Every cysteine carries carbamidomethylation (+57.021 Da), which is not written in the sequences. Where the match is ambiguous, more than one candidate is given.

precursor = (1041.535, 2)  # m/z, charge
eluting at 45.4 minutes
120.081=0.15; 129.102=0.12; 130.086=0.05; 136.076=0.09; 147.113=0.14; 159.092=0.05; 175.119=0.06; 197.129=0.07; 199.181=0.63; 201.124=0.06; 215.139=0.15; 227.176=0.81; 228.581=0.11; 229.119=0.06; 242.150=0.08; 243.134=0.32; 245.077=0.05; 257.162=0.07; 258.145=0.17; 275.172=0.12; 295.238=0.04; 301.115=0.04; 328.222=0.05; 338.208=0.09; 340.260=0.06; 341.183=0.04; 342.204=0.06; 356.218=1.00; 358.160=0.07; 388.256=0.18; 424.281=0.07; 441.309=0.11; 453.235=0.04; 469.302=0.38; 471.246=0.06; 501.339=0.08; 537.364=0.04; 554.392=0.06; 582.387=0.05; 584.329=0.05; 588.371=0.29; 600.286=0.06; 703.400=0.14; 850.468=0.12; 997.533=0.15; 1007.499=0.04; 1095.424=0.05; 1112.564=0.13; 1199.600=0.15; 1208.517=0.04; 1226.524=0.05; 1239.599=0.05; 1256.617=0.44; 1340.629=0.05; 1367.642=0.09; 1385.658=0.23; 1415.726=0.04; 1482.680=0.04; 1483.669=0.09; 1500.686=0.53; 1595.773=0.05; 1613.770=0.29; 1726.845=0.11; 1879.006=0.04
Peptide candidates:
1) LLELLDEGSDFFDSLLQK | 99%
PTMs: none; Chemical formula: C95H148N20O32; Monoisotopic mass: 2081.0569 Da; Cleavages seen: 16 of 17; Order not shown by the fragments: none
Assignments:
* 147.113 = y1
* 275.172 = y2
* 388.256 = y3
* 501.339 = y4
* 588.371 = y5
* 703.400 = y6
* 850.468 = y7
* 997.533 = y8
* 1112.564 = y9
* 1199.600 = y10
* 1256.617 = y11
* 1385.658 = y12
* 1500.686 = y13
* 1613.770 = y14
* 1726.845 = y15
* 227.176 = b2
* 356.218 = b3
* 469.302 = b4
* 582.387 = b5
* 129.102 = y1-H2O
* 130.086 = y1-NH3
* 257.162 = y2-H2O
* 258.145 = y2-NH3
* 1239.599 = y11-NH3
* 1367.642 = y12-H2O
* 1482.680 = y13-H2O
* 1483.669 = y13-NH3
* 1595.773 = y14-H2O
* 338.208 = b3-H2O
* 199.181 = a2
* 328.222 = a3
* 441.309 = a4
* 554.392 = a5
* 201.124 = internal-SL
* 215.139 = internal-LE-CO
* 229.119 = internal-LD
* 242.150 = internal-LQ
* 243.134 = internal-LE
* 245.077 = internal-DE
* 342.204 = internal-LLD
* 358.160 = internal-LDE
* 471.246 = internal-ELLD
* 120.081 = immonium F

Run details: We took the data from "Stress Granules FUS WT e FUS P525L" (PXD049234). Species: Homo sapiens. Recorded for this sample: material: stress granule immunoprecipitate; genotype: FUS P525L; treatment: anti-GFP pull-down (GFP-G3BP1); stress: sodium arsenite 0.5 mM. Digestion protease: trypsin. Mass spectrometer: Orbitrap Exploris 480. Fragmentation method: HCD.